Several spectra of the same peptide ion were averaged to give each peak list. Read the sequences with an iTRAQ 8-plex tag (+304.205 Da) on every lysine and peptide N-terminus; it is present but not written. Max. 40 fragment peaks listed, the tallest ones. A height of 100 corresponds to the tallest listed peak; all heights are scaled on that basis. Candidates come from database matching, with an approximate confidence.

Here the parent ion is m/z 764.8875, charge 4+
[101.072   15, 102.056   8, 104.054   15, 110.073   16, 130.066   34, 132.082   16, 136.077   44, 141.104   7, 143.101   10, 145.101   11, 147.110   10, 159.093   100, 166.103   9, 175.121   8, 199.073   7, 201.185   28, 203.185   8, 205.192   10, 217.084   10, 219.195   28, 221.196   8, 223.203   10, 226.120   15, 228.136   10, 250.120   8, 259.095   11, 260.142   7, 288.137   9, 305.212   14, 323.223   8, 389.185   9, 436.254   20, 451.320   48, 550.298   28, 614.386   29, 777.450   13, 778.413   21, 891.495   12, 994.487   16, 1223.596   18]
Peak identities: 451.320 is y1 +K, 614.386 is y2 +Y, 777.450 is y3 +Y, 891.495 is y4 +N, 436.254 is b1 +M, 550.298 is b2 +N, 778.413 is b4 +ID, 994.487 is b6 +TD, 1223.596 is b8 +TQ, 199.073 is internal DT-H2O, 217.084 is internal DT, 228.136 is internal NI, 260.142 is internal TW-CO, 288.137 is internal TW, 101.072 is immonium Q, 102.056 is immonium E, 104.054 is immonium M, 136.077 is immonium Y, 159.093 is immonium W, 305.212 is whole tag
Best candidate: MNIDTDTQWATWEGVLNYYK (prob. 0.90)
Modified residues: only the fixed ones
Formula: C125[13C]14H206N32[15N]2O41S
Explained intensity: 63%
Bonds covered: 9 of 19
From protein: Fructose-bisphosphate aldolase class 2 (fbaA, P0AB71)

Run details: Sample origin: Escherichia coli. Fragmentation by HCD.